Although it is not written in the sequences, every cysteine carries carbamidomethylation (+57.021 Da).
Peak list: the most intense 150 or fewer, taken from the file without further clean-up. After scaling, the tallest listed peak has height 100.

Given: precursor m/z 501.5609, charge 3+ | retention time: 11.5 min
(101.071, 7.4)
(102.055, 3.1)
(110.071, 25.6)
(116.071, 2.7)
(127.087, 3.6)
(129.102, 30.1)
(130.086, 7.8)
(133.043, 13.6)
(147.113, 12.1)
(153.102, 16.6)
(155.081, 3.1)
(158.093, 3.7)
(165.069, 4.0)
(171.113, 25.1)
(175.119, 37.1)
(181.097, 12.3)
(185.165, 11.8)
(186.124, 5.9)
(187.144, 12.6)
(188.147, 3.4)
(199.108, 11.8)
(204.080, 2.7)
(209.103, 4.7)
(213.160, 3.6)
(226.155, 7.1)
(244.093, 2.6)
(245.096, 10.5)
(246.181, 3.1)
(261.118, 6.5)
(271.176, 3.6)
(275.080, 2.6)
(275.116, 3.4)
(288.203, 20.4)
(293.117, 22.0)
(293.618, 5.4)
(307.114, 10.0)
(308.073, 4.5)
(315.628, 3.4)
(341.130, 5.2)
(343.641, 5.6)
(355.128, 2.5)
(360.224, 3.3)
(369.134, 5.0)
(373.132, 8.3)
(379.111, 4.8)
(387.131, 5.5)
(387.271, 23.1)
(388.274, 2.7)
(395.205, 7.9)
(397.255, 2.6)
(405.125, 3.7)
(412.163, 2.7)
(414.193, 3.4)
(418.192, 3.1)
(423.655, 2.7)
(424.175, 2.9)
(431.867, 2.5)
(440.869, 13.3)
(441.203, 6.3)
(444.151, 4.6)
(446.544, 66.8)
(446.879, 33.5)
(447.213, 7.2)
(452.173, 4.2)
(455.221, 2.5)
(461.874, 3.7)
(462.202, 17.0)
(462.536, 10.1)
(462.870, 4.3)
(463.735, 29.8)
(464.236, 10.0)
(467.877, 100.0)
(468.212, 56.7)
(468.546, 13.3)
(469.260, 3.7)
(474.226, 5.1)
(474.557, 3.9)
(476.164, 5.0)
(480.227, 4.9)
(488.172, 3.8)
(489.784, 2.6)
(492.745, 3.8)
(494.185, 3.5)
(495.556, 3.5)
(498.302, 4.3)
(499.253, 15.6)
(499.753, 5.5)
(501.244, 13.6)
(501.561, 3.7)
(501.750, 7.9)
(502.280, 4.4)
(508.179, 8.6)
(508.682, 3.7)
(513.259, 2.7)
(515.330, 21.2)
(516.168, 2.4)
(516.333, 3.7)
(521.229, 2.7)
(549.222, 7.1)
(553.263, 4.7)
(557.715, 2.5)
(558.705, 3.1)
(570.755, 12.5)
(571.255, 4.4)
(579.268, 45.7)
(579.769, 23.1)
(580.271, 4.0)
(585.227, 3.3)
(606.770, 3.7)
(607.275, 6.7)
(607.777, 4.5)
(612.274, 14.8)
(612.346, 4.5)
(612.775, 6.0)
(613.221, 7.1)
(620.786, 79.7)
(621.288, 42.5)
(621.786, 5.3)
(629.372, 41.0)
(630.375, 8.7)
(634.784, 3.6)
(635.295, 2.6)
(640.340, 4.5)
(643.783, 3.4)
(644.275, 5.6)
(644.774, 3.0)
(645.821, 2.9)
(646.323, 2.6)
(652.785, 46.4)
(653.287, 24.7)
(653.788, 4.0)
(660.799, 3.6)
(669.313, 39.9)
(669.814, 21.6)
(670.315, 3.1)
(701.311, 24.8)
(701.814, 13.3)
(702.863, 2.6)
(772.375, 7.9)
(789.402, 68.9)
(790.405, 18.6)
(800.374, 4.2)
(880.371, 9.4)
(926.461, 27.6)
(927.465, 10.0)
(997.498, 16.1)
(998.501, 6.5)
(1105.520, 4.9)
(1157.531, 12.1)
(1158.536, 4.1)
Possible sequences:
1. TPM(ox)CAHCNQVIR | near certain, 99%
Modified residues: oxidation on M3
Error: +1.4 ppm
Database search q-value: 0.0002
Protein: PDZ and LIM domain protein 5 (PDLIM5, Q96HC4)
Position in protein: 417-428
Interpreted peaks:
mz,ion
175.119,y1
288.203,y2
387.271,y3
515.330,y4
629.372,y5
789.402,y6
395.205,y6²⁺
926.461,y7
463.735,y7²⁺
997.498,y8
499.253,y8²⁺
1157.531,y9
579.268,y9²⁺
652.785,y10²⁺
701.311,y11²⁺
467.877,y11³⁺
199.108,b2
558.705,b9²⁺
158.093,y1-NH3
271.176,y2-NH3
498.302,y4-NH3
612.346,y5-NH3
772.375,y6-NH3
455.221,y7-NH3²⁺
570.755,y9-NH3²⁺
620.786,y10-CH4SO²⁺
644.275,y10-NH3²⁺
669.313,y11-CH4SO²⁺
181.097,b2-H2O
171.113,a2
480.227,prec-CH4SO³⁺
495.556,prec-H2O³⁺
501.561,prec³⁺
185.165,int. VI-CO
209.103,int. AH
213.160,int. VI
245.096,int. PM(ox)
275.080,int. CN
308.073,int. M(ox)C
369.134,int. CAH
379.111,int. M(ox)CA
405.125,int. PM(ox)C
476.164,int. PM(ox)CA
516.168,int. M(ox)CAH
613.221,int. PM(ox)CAH
101.071,imm(Q)
110.071,imm(H)
133.043,imm(C(cam))
388.274,y3 13C
464.236,y7²⁺ 13C
468.212,y11³⁺ 13C
468.546,y11³⁺ 13C2
499.753,y8²⁺ 13C
516.333,y4 13C
571.255,y9-NH3²⁺ 13C
579.769,y9²⁺ 13C
580.271,y9²⁺ 13C2
621.288,y10-CH4SO²⁺ 13C
621.786,y10-CH4SO²⁺ 13C2
630.375,y5 13C
644.774,y10-NH3²⁺ 13C
653.287,y10²⁺ 13C
653.788,y10²⁺ 13C2
669.814,y11-CH4SO²⁺ 13C
670.315,y11-CH4SO²⁺ 13C2
701.814,y11²⁺ 13C
790.405,y6 13C
927.465,y7 13C
998.501,y8 13C
1158.536,y9 13C

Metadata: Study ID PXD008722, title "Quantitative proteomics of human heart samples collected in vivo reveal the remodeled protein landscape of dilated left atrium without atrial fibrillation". The sample comes from Homo sapiens. Recorded for this sample: material: right atrium biopsy; clinical group: mitral valve regurgitation; fraction: 7. The protease here was trypsin. Measured on Q Exactive (HCD).